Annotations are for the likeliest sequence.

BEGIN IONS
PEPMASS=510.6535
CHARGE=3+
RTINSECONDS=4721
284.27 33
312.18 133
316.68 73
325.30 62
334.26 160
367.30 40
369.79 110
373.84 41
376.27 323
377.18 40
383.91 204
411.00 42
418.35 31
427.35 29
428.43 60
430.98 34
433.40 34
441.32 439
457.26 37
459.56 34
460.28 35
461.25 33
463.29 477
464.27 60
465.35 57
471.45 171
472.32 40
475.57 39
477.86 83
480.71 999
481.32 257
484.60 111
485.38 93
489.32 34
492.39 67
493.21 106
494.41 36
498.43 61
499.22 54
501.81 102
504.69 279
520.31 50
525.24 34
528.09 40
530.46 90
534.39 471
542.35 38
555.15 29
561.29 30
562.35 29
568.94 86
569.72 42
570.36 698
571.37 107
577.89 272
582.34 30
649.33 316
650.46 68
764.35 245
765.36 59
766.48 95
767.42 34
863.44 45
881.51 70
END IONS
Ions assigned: 376.27 [y1 +K(+229.16)], 463.29 [y2 +S], 649.33 [y3 +W], 764.35 [y4 +D], 863.44 [y5 +V], 480.71 [y6^2+ +P], 530.46 [y7^2+ +V], 570.36 [b3 +IK(+229.16)V], 334.26 [b4^2+ +P], 766.48 [b5 +V], 383.91 [b5^2+], 881.51 [b6 +D], 441.32 [b6^2+], 534.39 [b7^2+ +W], 577.89 [b8^2+ +S], 568.94 [b8-H2O^2+], 542.35 [a3], 504.69 [precursor-H2O^3+], 377.18 [y1 13C], 464.27 [y2 13C], 571.37 [b3 13C], 650.46 [y3 13C], 765.36 [y4 13C], 767.42 [b5 13C]
Assignment: IK(+229.16)VPVDWSK(+229.16) (confidence 0.98)
Modified residues: a TMT 6/10/11-plex tag on K2 and a TMT 6/10/11-plex tag on K9; Molecular formula: C67[13C]8H122N14[15N]2O17; Error: +0.2 ppm; Matched intensity: 70%; Bond coverage: 7 of 8; Protein match: Plastin-3 (PLS3, P13797); Protein positions: 436-444; Neutral mass: 1528.939 Da

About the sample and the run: The sample material stems from Homo sapiens. The sample: strain: SH-SY5Y; material: cell lysate; extract: streptavidin enrichment of probe-labelled proteins. Digestion: trypsin. For these measurements the instrument was Orbitrap Fusion Lumos and fragmentation was done by CID. Expect fragment mass errors of up to 0.5 m/z.